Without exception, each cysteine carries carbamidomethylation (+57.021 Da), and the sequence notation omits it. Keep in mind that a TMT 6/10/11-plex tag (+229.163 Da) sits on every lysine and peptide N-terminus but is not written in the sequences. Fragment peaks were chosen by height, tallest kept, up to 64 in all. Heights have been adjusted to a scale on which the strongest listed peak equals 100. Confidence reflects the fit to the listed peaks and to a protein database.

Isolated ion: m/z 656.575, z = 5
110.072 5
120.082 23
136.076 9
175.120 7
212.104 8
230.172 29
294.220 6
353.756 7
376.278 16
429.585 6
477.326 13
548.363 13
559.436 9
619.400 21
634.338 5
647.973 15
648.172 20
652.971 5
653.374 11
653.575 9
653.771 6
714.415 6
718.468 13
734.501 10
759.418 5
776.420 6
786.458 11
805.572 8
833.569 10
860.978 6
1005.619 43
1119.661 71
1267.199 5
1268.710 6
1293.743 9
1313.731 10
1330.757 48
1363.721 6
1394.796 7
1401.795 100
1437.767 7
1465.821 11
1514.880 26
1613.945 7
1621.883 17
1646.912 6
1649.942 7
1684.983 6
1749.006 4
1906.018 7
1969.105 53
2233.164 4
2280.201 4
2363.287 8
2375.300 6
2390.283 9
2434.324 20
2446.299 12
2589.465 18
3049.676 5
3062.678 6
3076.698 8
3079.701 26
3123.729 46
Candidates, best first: unassigned

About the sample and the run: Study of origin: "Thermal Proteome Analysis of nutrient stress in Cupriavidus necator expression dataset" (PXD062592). Origin (species): Cupriavidus necator H16. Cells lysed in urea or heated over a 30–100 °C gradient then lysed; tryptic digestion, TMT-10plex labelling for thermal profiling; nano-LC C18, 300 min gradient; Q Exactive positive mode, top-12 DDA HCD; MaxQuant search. Sample details: strain: H16; material: cells. Digestion: trypsin. Acquisition was done on Q Exactive. Fragments with a clear isotope pattern were recalculated as singly charged ions.